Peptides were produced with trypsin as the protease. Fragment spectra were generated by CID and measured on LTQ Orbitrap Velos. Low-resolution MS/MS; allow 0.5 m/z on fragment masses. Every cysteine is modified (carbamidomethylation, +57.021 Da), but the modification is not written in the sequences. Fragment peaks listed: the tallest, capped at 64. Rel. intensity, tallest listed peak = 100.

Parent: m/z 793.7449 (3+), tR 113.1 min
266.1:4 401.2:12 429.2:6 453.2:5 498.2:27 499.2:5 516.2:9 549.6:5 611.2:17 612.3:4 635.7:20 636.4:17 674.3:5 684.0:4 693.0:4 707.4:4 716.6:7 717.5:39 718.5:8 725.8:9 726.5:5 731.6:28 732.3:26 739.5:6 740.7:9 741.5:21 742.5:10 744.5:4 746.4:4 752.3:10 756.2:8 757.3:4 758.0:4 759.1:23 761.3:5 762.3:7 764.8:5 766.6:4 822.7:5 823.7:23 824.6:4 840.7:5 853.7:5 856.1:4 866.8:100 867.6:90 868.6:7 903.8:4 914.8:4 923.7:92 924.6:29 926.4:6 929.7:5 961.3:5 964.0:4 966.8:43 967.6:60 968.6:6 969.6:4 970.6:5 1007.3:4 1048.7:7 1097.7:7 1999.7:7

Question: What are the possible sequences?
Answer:
#1 EGPYSISVLYGDEEVPR(+6.02)SPFK(+4.03) (high)

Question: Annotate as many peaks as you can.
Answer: 266.1 = b3-H2O+ | 429.2 = b4-H2O+ | 516.2 = b5-H2O+ | 635.7 = y11++ | 717.5 = y12++ | 725.8 = y19-H2O+++ | 731.6 = y19+++ | 741.5 = y6+ | 742.5 = y6+ isotope | 761.3 = b14-H2O++ | 823.7 = y14++ | 840.7 = y7+ | 866.8 = y15++ | 923.7 = y16++ | 966.8 = y17++ | 1048.7 = y18++

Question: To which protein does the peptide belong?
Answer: Filamin-A (FLNA, P21333), residues 1516 to 1536.

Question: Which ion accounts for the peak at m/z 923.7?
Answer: That peak, m/z 923.7, is y16++: the last 16 residues (ISVLYGDEEVPRSPFK), charge 2+.

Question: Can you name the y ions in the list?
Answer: y6, y7, y11, y12, y14, y15, y16, y17, y18 and y19.

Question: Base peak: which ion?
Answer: mz=866.8; ion=y15++; description=the last 15 residues (SVLYGDEEVPRSPFK), charge 2+